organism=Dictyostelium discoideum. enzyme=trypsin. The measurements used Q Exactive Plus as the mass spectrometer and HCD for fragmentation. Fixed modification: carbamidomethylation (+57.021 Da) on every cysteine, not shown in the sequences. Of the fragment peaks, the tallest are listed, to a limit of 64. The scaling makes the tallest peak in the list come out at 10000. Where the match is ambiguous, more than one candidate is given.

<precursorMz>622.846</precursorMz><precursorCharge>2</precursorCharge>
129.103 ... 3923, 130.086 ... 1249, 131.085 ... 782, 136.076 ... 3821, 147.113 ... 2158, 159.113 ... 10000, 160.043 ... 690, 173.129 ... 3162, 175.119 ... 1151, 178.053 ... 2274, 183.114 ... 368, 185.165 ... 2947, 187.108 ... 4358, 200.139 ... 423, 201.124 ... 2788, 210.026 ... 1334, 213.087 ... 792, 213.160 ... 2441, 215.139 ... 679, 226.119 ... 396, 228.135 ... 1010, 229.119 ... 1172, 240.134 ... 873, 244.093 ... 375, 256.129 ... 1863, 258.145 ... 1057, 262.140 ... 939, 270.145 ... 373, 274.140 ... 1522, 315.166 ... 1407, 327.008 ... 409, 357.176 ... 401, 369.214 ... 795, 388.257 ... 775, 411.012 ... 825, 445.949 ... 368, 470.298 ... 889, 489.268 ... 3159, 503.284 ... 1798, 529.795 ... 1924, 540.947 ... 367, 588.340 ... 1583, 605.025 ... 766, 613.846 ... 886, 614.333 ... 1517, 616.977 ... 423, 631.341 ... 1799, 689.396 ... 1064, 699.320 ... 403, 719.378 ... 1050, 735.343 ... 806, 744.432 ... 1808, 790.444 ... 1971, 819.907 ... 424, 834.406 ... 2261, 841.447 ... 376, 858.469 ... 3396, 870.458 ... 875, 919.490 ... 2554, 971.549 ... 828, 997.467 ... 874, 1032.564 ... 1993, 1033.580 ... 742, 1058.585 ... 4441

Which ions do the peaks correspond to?
| m/z | ion |
|---|---|
| 147.113 | y1 |
| 388.257 | y3 |
| 503.284 | y4 |
| 631.341 | y5 |
| 744.432 | y6 |
| 858.469 | y7 |
| 971.549 | y8 |
| 1058.585 | y9 |
| 529.795 | y9^2 |
| 187.108 | b2 |
| 274.140 | b3 |
| 129.103 | y1-18 |
| 130.086 | y1-17 |
| 258.145 | y2-17 |
| 841.447 | y7-17 |
| 256.129 | b3-18 |
| 369.214 | b4-18 |
| 159.113 | a2 |
| 613.846 | precursor-18^2 |
| 614.333 | precursor-17^2 |
| 173.129 | internal SL-28 |
| 183.114 | internal SL-18 |
| 200.139 | internal LN-28 |
| 201.124 | internal SL |
| 228.135 | internal LN |
| 229.119 | internal DL |
| 244.093 | internal QD |
| 315.166 | internal SLN |
| 357.176 | internal LQD |

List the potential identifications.
SVSLNLQDLQK
Match confidence: secure

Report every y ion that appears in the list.
y1, y3, y4, y5, y6, y7, y8 and y9.

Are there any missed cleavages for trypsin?
No missed sites.

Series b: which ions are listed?
b2 and b3.